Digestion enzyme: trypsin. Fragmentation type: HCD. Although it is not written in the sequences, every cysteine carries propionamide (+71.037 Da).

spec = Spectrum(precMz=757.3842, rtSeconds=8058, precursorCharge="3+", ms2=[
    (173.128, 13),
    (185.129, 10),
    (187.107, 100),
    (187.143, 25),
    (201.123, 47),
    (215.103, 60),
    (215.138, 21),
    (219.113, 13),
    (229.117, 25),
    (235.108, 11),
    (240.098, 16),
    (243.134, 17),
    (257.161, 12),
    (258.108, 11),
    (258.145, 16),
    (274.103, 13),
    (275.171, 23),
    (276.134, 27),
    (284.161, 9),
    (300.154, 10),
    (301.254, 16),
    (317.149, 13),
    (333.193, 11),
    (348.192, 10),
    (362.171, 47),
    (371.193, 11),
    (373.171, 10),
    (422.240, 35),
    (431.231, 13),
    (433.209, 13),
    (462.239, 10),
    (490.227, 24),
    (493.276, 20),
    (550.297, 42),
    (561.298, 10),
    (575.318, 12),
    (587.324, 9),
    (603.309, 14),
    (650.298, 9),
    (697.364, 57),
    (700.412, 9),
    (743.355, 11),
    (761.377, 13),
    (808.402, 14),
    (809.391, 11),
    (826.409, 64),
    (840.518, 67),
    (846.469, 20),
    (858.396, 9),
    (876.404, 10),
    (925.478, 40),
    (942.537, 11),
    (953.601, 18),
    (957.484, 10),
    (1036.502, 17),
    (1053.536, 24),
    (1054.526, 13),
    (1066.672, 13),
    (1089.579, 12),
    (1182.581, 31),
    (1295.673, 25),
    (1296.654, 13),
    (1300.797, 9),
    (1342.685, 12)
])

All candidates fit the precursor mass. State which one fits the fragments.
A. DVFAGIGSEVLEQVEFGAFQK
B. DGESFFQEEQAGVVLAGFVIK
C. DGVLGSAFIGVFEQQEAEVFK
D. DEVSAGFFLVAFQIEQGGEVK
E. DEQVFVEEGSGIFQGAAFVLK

A
How many b and y ions match? 16 for A, 0 for B, 0 for C, 1 for D and 0 for E.

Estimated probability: 99%
Peak labels:
a2: 187.107
y7: 826.409
b2: 215.103
y6: 697.364
EV-CO internal: 201.123
b3: 362.171
y5: 550.297
y8: 925.478
y3: 422.240
y10: 1182.581
FQ internal: 276.134
y11: 1295.673
EV internal: 229.117
b5: 490.227
y9: 1053.536
y2: 275.171
LE-CO internal: 215.138
y4: 493.276
y9-NH3: 1036.502
LE internal: 243.134
EQ-H2O internal: 240.098
y2-NH3: 258.145
y7-H2O: 808.402
b6: 603.309
b4: 433.209
GSE internal: 274.103
FA internal: 219.113
a6: 575.318
y2-H2O: 257.161
LEQ internal: 371.193
EQ internal: 258.108
y7-NH3: 809.391
GSEV internal: 373.171
b9: 876.404
b9-H2O: 858.396